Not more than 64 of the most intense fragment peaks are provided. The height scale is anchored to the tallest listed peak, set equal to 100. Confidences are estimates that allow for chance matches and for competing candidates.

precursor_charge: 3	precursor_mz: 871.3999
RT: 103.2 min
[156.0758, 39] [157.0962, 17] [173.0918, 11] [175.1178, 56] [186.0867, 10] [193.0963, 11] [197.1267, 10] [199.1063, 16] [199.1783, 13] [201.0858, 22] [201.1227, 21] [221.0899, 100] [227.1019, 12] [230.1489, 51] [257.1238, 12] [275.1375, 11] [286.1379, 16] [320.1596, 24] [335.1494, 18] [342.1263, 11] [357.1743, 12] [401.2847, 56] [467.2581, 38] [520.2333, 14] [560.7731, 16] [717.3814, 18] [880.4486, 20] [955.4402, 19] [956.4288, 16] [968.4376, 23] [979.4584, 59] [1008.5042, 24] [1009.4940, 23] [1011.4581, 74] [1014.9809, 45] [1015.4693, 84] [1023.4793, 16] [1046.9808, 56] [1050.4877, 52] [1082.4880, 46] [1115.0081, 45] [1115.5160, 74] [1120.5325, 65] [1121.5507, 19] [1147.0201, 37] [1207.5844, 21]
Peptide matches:
1) YGVEAASTANTALAM(+15.99)DQYSNDLLR + a sodium ion in place of a proton (+21.982 Da) (site open) - tentative
Observed mass: 2611.178 Da
Marked peaks:
[156.0758, 39] [?] [157.0962, 17] [?] [173.0918, 11] [?] [175.1178, 56] [y1] [186.0867, 10] [?] [193.0963, 11] [a2] [197.1267, 10] [?] [199.1063, 16] [?] [199.1783, 13] [?] [201.0858, 22] [?] [201.1227, 21] [?] [221.0899, 100] [b2] [227.1019, 12] [?] [230.1489, 51] [?] [257.1238, 12] [?] [275.1375, 11] [?] [286.1379, 16] [internal GVE] [320.1596, 24] [b3] [335.1494, 18] [?] [342.1263, 11] [?] [357.1743, 12] [internal GVEA] [401.2847, 56] [y3] [467.2581, 38] [?] [520.2333, 14] [b5] [560.7731, 16] [?] [717.3814, 18] [y6] [880.4486, 20] [y7] [955.4402, 19] [?] [956.4288, 16] [?] [968.4376, 23] [?] [979.4584, 59] [y18-64(2+)] [1008.5042, 24] [y8] [1009.4940, 23] [?] [1011.4581, 74] [y18(2+)] [1014.9809, 45] [y19-64(2+)] [1015.4693, 84] [?] [1023.4793, 16] [?] [1046.9808, 56] [y19(2+)] [1050.4877, 52] [?] [1082.4880, 46] [y20(2+)] [1115.0081, 45] [?] [1115.5160, 74] [?] [1120.5325, 65] [?] [1121.5507, 19] [?] [1147.0201, 37] [y21(2+)] [1207.5844, 21] [?]

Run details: Protein digestion was performed with trypsin. Instrument | Q Exactive.